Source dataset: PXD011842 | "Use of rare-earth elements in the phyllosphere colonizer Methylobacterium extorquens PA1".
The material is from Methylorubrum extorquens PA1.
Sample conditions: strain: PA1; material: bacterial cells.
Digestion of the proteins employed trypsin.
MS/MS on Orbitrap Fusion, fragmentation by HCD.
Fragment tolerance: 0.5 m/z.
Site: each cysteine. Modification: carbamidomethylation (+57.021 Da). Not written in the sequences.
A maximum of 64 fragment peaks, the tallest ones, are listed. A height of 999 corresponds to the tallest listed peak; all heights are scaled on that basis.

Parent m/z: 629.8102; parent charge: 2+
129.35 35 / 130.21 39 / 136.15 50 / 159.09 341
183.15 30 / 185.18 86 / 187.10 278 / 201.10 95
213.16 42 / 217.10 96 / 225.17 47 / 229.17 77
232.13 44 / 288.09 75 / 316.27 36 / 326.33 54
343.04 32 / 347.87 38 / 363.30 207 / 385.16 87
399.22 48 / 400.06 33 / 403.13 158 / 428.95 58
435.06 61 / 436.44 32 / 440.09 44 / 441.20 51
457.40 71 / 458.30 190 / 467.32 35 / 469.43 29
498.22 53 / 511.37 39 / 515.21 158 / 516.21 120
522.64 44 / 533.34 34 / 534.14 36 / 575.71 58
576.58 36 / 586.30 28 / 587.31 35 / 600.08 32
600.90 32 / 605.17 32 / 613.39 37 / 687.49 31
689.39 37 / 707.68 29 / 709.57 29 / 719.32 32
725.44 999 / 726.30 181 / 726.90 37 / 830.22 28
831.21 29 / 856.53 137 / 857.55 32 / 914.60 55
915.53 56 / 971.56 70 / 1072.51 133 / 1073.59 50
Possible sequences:
1) SVTDMPLGPEGR (firm, 99%)
Calculated monoisotopic mass: 1257.6023 Da
Error: +2.8 ppm
Cleavages seen: 7 of 11
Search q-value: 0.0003
Measured neutral mass: 1257.606 Da
Residues the ladder does not order: S1-V2, P6-L7, P9-E10, G11-R12
Fragment annotation: 725.44 -> y7, 159.09 -> a2, 187.10 -> b2, 363.30 -> y7^2, 458.30 -> y4, 515.21 -> y5, 403.13 -> b4, 856.53 -> y8, 1072.51 -> y10, 385.16 -> b4-H2O, 288.09 -> b3, 971.56 -> y9, 498.22 -> y5-NH3, 441.20 -> y4-NH3, 1073.59 -> y10 13C, 232.13 -> y2, 613.39 -> b6-H2O, 534.14 -> b5, 857.55 -> y8 13C